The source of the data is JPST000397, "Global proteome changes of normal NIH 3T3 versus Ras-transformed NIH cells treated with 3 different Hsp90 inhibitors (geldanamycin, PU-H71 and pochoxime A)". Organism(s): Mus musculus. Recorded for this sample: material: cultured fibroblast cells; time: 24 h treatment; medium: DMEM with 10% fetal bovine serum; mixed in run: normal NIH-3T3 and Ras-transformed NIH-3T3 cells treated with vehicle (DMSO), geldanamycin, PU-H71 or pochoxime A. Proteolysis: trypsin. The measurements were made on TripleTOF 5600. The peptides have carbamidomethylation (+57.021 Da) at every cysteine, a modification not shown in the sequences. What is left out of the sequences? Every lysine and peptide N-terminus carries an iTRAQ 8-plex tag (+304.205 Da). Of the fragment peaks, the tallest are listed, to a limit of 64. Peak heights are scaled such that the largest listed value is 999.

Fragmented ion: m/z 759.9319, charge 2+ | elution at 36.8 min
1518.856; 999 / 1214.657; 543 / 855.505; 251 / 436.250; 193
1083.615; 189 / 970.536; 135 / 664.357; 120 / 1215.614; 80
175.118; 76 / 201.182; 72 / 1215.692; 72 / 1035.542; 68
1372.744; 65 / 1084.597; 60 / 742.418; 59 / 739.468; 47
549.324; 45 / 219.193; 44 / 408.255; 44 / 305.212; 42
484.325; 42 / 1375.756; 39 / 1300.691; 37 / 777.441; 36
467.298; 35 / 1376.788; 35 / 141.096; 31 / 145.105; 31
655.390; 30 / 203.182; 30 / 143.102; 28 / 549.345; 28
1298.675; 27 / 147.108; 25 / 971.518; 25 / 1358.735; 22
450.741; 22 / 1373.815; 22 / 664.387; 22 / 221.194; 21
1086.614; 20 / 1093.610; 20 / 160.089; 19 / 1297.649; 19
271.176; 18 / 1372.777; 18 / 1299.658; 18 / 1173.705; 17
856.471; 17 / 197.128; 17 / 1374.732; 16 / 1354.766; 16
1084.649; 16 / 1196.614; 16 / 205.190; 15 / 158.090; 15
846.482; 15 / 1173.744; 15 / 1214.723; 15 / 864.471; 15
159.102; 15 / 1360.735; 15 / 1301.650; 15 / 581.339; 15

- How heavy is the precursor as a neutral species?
  The value is 1517.849 Da, the product of (m/z − 1.00728) and 2.

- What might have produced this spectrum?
  1. MIDLSGNPVLR (0.99)

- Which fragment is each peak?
  158.090 is y1-NH3+ | 175.118 is y1+ | 197.128 is PV internal | 271.176 is y2-NH3+ | 305.212 is whole tag | 408.255 is a1+ | 436.250 is b1+ | 467.298 is y4-NH3+ | 484.325 is y4+ | 549.345 is b2+ | 581.339 is y5-NH3+ | 655.390 is y6+ | 664.357 is b3+ | 742.418 is y7+ | 777.441 is b4+ | 846.482 is b5-H2O+ | 855.505 is y8+ | 864.471 is b5+ | 970.536 is y9+ | 1035.542 is b7+ | 1083.615 is y10+ | 1214.657 is b9-NH3+ | 1518.856 is parent+

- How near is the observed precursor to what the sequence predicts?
  Taking 759.9344 as the calculated m/z, the error equals -3.3 ppm.

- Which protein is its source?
  CDP-diacylglycerol--inositol 3-phosphatidyltransferase (Cdipt, Q8VDP6), residues 122 to 132.

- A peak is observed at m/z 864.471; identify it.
  The peak at m/z 864.471 is assigned to b5+, which represents the first 5 residues (MIDLS), charge 1+.